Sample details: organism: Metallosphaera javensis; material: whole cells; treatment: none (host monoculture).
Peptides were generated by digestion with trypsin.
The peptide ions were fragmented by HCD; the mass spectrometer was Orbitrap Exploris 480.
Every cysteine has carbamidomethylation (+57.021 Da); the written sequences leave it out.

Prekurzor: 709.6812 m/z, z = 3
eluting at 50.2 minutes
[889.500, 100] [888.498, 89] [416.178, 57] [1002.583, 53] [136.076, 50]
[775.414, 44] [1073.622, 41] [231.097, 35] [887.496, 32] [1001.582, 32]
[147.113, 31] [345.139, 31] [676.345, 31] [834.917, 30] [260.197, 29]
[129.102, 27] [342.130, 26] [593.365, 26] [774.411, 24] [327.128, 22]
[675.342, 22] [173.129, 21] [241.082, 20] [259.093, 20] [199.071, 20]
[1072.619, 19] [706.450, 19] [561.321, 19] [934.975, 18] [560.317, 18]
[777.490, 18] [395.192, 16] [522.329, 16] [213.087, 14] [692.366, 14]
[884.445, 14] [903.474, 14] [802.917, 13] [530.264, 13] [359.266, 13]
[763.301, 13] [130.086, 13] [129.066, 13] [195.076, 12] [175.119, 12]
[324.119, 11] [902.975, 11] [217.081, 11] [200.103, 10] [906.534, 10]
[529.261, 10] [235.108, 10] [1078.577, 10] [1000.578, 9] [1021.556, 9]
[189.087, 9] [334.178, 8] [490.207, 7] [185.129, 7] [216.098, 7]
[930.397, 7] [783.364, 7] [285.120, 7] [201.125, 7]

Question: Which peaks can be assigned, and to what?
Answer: 147.113 [y(1)], 260.197 [y(2)], 359.266 [y(3)], 522.329 [y(4)], 593.365 [y(5)], 706.450 [y(6)], 777.490 [y(7)], 906.534 [y(8)], 1021.556 [y(9)], 1078.577 [y(10)], 834.917 [y(15)^2+], 884.445 [y(16)^2+], 934.975 [y(17)^2+], 259.093 [b(2)], 129.102 [y(1)-18], 130.086 [y(1)-17], 889.500 [y(8)-17], 802.917 [y(15)-64^2+], 902.975 [y(17)-64^2+], 241.082 [b(2)-18], 342.130 [b(3)-18], 783.364 [b(7)-18], 930.397 [b(8)-18], 231.097 [a(2)], 334.178 [internal-AYV], 490.207 [internal-GREM[+15.9949]], 136.076 [Y immonium], 903.474 [y(17)-64^2+ iso1]

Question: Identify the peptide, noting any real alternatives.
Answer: {"EETVGREM[+15.9949]TGDEALAYVLK": "secure"}

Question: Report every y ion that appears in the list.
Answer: y1, y2, y3, y4, y5, y6, y7, y8, y9, y10, y15, y16 and y17.

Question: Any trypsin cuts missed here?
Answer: 1 left uncut: after R6.